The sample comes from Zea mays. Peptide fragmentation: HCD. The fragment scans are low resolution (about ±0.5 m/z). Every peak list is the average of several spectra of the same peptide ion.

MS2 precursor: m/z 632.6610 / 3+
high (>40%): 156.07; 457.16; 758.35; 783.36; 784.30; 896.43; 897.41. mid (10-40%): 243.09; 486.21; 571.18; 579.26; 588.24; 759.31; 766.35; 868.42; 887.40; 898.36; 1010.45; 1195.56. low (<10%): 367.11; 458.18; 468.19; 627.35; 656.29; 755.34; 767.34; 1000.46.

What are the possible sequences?
VIHDNFGIIEGLMTTVH
ID confidence: very strong, 99%

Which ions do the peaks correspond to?
y1 = 156.07; y4 = 457.16; y4 M+1 = 458.18; y5-17 = 571.18; b5 = 579.26; y5 = 588.24; a7 = 755.34; y7 = 758.35; y7 M+1 = 759.31; b7-17 = 766.35; b7-17 M+1 = 767.34; b7 = 783.36; b7 M+1 = 784.30; a8 = 868.42; y8 = 887.40; b8 = 896.43; b8 M+1 = 897.41; y9 = 1000.46; b11 = 1195.56

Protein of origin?
Glyceraldehyde-3-phosphate dehydrogenase 2, cytosolic (GAPC2, Q09054), residues 165 to 181.